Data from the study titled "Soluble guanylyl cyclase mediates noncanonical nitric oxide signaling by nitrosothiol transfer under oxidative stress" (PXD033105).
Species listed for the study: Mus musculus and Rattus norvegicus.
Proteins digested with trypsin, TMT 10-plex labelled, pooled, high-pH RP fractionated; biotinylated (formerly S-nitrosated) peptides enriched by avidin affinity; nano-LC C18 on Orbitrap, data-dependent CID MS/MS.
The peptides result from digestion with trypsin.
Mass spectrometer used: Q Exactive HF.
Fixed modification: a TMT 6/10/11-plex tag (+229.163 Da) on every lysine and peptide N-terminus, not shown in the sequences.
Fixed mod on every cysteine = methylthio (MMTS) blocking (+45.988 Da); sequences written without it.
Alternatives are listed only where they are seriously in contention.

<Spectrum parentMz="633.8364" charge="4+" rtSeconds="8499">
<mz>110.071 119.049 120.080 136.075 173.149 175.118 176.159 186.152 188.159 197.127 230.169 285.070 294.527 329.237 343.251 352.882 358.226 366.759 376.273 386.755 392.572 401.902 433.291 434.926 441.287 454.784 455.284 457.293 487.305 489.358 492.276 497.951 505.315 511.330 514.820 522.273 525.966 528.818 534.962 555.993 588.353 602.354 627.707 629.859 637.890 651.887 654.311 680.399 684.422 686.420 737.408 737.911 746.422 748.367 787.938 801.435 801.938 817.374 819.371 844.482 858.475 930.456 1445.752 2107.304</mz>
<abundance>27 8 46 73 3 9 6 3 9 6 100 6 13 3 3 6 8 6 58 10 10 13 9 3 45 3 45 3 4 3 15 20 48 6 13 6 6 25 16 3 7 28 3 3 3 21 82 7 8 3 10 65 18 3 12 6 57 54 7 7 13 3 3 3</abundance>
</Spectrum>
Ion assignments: 376.273 (y1), 505.315 (y2), 654.311 (y3), 817.374 (y4), 930.456 (y5), 358.226 (b1), 386.755 (b3++), 455.284 (b4++), 528.818 (b5++), 352.882 (b5+++), 602.354 (b6++), 401.902 (b6+++), 651.887 (b7++), 434.926 (b7+++), 680.399 (b8++), 737.911 (b9++), 492.276 (b9+++), 801.938 (b10++), 534.962 (b10+++), 858.475 (b11++), 487.305 (y2-H2O), 110.071 (imm H), 120.080 (imm F), 136.075 (imm Y), 230.169 (intact tag)
Best candidate: QKGHFFVGDQIYCEK (confidence 99%)
Modified residues: only the fixed ones | Molecular formula: C107[13C]12H181N24[15N]3O29S2 | Calculated monoisotopic mass: 2531.3274 Da | Precursor error: -4.3 ppm | Matched intensity: 74% | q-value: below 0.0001 | Protein match: PDZ and LIM domain protein 1 (Pdlim1, P52944) | Position in protein: 293-307 | Species: Rattus norvegicus